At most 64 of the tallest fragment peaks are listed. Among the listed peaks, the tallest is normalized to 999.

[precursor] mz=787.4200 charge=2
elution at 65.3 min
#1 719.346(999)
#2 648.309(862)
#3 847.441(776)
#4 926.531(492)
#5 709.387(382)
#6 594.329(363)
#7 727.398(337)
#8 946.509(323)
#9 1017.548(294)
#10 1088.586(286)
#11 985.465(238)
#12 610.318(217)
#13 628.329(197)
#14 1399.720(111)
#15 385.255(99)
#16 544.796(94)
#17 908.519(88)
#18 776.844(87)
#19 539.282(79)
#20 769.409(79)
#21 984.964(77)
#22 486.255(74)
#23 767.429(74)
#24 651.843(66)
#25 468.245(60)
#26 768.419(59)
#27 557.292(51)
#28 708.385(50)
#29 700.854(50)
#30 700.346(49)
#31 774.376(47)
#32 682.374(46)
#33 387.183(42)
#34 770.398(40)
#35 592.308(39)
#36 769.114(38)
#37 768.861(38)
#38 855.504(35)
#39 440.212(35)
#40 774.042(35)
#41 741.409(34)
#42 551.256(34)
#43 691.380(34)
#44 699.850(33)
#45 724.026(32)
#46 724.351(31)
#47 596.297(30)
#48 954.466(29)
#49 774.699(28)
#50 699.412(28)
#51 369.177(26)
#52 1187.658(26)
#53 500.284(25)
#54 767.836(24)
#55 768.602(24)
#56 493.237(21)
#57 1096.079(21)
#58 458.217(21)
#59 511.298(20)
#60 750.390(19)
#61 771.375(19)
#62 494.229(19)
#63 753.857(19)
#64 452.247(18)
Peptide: GTLN[+0.9840]VAAVKAPGFGDR - 99%
Modified residues: deamidation on N4 | Molecular formula: C69H112N20O22 | Error: -0.4 ppm | Share of listed intensity explained: 79% | Bonds covered: 11 of 15 | Observed mass: 1572.825 Da
Fragment ions: 719.346 is y7+, 648.309 is y6+, 847.441 is y8+, 926.531 is b10+, 709.387 is b8-H2O+, 594.329 is y12++, 727.398 is b8+, 946.509 is y9+, 1017.548 is y10+, 1088.586 is y11+, 610.318 is b7-H2O+, 628.329 is b7+, 1399.720 is b15+, 544.796 is y11++, 908.519 is b10-H2O+, 539.282 is b6-H2O+, 486.255 is b5+, 651.843 is y13++, 468.245 is b5-H2O+, 557.292 is b6+, 708.385 is y14++, 387.183 is b4+, 551.256 is y5+, 369.177 is b4-H2O+, 1187.658 is y12+, 750.390 is y15-NH3++

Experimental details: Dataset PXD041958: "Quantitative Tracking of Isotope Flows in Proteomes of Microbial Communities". The sample: organism: acid mine drainage microbial community; material: biofilm; time: time point 0; setting: laboratory bioreactor, 40 °C, aerobic. The digesting enzyme was trypsin. Mass spectrometer LTQ Orbitrap Velos, fragmentation CID.